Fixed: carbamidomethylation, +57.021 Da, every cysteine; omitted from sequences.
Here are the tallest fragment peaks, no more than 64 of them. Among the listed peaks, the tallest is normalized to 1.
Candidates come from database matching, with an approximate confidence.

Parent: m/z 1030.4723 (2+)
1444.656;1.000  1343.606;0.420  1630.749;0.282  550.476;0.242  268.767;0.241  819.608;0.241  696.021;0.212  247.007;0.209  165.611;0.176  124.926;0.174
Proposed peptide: AATGESVTSEELGGADLHCR
Posterior probability: 0.60
Measured neutral mass: 2058.930 Da
Fragment assignments: 1444.656 (y13) | 1343.606 (y12) | 1630.749 (y15)

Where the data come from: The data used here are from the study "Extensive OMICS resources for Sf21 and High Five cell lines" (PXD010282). The study's record names Spodoptera frugiperda and Trichoplusia ni. The sample: strain: High Five; material: cells; extract: tryptic peptides, high pH reversed-phase prefractionated; method: MaxQuant Andromeda peak list, HCD FTMS. Digestion enzyme: trypsin. Note that fragments of known charge are reported as if singly charged.